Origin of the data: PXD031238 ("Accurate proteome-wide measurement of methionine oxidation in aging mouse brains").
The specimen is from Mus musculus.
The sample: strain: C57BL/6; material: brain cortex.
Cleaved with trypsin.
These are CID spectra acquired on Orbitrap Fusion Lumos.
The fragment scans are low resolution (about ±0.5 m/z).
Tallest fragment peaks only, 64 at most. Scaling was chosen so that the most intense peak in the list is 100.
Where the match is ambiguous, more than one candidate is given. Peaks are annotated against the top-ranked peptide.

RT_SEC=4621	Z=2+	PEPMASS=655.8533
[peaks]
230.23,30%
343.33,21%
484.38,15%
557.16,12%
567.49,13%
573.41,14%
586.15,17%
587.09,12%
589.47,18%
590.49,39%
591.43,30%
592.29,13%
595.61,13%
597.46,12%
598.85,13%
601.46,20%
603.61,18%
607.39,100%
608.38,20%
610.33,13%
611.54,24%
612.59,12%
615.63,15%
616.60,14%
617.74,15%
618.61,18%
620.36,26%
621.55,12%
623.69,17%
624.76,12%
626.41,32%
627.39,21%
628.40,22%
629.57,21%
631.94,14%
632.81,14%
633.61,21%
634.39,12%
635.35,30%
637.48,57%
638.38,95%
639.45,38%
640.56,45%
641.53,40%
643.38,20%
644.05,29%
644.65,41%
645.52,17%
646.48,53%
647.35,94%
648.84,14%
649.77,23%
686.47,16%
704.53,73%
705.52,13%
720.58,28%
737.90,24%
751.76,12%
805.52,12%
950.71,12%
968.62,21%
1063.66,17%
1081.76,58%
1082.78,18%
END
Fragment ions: 230.23 [y2 +PN]; 343.33 [y3 +I]; 607.39 [y5 +TY]; 720.58 [y6 +L]; 704.53 [b7]; 805.52 [b8 +T]; 968.62 [b9 +Y]; 1081.76 [b10 +I]; 573.41 [b6-H2O]; 686.47 [b7-H2O]; 1063.66 [b10-H2O]; 647.35 [precursor-H2O(2+)]; 608.38 [y5 13C]; 705.52 [b7 13C]; 1082.78 [b10 13C]
First choice: GYVASLLTYIPN
Probability: 60%
Observed mass: 1309.692 Da